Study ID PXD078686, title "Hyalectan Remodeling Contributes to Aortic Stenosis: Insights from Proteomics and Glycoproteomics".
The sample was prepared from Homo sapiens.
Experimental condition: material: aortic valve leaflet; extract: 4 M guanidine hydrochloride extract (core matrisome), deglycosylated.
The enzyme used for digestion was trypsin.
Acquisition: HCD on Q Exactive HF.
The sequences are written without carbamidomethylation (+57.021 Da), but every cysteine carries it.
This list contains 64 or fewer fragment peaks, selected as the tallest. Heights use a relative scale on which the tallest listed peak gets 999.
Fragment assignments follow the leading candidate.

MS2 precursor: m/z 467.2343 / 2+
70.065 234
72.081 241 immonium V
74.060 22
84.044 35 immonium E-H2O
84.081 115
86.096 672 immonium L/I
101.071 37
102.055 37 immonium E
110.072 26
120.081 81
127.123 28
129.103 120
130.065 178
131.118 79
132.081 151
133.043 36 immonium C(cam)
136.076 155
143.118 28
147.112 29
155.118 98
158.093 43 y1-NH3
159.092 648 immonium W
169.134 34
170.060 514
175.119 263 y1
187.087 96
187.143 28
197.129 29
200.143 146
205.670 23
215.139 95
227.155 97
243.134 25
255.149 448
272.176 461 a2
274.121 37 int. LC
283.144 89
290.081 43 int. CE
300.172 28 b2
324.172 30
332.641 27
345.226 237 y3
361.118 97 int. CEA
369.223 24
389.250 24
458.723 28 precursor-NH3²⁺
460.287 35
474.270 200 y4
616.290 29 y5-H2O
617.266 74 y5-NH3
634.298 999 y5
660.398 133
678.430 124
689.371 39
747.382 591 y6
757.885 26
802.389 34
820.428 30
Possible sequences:
1) WLCEAVR (prob. 0.99)
Modified residues: only the fixed ones; Monoisotopic mass: 932.4538 Da; Mass error: +0.2 ppm; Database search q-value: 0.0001; Precursor neutral mass: 932.454 Da; Order not fixed by the main ion series: A5-V6